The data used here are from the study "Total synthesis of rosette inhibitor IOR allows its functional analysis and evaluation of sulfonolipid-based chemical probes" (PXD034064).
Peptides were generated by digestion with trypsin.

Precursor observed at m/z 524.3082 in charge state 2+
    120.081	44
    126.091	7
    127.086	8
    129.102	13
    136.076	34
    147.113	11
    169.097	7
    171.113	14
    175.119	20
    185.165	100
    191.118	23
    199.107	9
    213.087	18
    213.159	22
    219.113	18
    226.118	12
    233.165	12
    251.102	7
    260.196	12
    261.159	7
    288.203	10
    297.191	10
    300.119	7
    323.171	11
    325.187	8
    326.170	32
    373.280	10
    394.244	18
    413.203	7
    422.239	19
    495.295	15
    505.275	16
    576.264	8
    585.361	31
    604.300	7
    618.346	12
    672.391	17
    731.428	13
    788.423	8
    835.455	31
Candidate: VIYSPDLLK
Match confidence: 99%
Alternative assignments: none found
Modified residues: none
Chemical formula: C50H82N10O14
Calculated monoisotopic mass: 1046.6012 Da
Precursor error: +0.6 ppm
Explained intensity: 49%
Protein match: Aminopeptidase (PTSG_02947, F2U3T3)
Species: Salpingoeca rosetta
Interpreted peaks: {"y1": 147.113, "y2": 260.196, "y3": 373.280, "y5": 585.361, "y6": 672.391, "y7": 835.455, "b2": 213.159, "b7": 788.423, "y1-H2O": 129.102, "a2": 185.165, "int SPD": 300.119, "int PDL": 326.170, "int SPDL": 413.203, "Y immonium": 136.076}